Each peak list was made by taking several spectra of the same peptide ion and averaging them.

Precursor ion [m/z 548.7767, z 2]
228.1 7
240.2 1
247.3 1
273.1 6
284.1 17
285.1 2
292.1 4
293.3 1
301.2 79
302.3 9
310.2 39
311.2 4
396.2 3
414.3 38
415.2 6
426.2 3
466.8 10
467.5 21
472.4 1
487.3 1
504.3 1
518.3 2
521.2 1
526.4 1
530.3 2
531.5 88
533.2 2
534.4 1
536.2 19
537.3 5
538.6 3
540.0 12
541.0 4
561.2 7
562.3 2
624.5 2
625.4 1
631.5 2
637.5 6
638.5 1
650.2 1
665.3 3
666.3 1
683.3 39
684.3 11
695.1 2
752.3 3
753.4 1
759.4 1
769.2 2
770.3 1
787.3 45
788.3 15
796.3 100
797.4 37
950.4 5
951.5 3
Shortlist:
- YHLFPEYK (0.99)
Formula: C55H73N11O13; Backbone bonds with an ion: 6 of 7
Marked peaks: 796.3: y6 | 301.2: b2 | 787.3: b6 | 310.2: y2 | 683.3: y5 | 414.3: b3 | 797.4: y6 M+1 | 467.5: y7²⁺ | 536.2: y4 | 284.1: b2-NH3 | 788.3: b6 M+1 | 540.0: precursor-H2O²⁺ | 684.3: y5 M+1 | 466.8: b7-H2O²⁺ | 561.2: b4 | 415.2: b3 M+1 | 273.1: a2 | 950.4: b7 | 537.3: y4 M+1 | 292.1: y2-H2O | 396.2: b3-H2O | 665.3: y5-H2O | 951.5: b7 M+1 | 533.2: a4 | 562.3: b4 M+1

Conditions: The analysed material came from Rattus norvegicus. The method of fragmentation was CID. MS2 resolution: low (0.5 m/z tolerance).